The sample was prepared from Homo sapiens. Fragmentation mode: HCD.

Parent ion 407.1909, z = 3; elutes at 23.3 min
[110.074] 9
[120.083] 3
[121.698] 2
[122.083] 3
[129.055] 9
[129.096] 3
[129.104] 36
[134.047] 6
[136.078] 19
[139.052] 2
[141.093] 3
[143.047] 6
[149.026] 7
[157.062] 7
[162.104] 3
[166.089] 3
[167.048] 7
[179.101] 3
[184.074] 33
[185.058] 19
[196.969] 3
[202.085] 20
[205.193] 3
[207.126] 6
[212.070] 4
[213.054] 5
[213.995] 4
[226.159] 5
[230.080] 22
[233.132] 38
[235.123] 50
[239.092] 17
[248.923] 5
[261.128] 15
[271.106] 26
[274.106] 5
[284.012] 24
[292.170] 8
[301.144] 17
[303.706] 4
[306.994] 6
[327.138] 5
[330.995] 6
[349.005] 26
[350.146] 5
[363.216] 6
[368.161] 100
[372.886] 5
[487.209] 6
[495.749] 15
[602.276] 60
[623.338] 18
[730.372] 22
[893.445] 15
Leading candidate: NDPYKPHPHD
Confidence in the match: 0.99
PTMs: none
Matched intensity: 64%
Bond coverage: 7 of 9
Source protein: Proto-oncogene c-Rel (REL, Q04864)
Neutral mass: 1218.551 Da
Fragment matches:
[110.074] 9 [imm. H]
[120.083] 3 [none]
[121.698] 2 [none]
[122.083] 3 [none]
[129.055] 9 [none]
[129.096] 3 [none]
[129.104] 36 [none]
[134.047] 6 [y1]
[136.078] 19 [imm. Y]
[139.052] 2 [none]
[141.093] 3 [none]
[143.047] 6 [none]
[149.026] 7 [none]
[157.062] 7 [none]
[162.104] 3 [none]
[166.089] 3 [none]
[167.048] 7 [none]
[179.101] 3 [none]
[184.074] 33 [none]
[185.058] 19 [none]
[196.969] 3 [none]
[202.085] 20 [a2]
[205.193] 3 [none]
[207.126] 6 [internal PH-28]
[212.070] 4 [b2-18]
[213.054] 5 [b2-17]
[213.995] 4 [none]
[226.159] 5 [internal KP]
[230.080] 22 [b2]
[233.132] 38 [internal PY-28]
[235.123] 50 [internal PH]
[239.092] 17 [none]
[248.923] 5 [none]
[261.128] 15 [internal PY]
[271.106] 26 [y2]
[274.106] 5 [none]
[284.012] 24 [none]
[292.170] 8 [internal YK]
[301.144] 17 [none]
[303.706] 4 [none]
[306.994] 6 [none]
[327.138] 5 [b3]
[330.995] 6 [none]
[349.005] 26 [none]
[350.146] 5 [y3-18]
[363.216] 6 [internal KPH]
[368.161] 100 [y3]
[372.886] 5 [none]
[487.209] 6 [y4-18]
[495.749] 15 [y8(2+)]
[602.276] 60 [y5]
[623.338] 18 [internal PYKPH]
[730.372] 22 [y6]
[893.445] 15 [y7]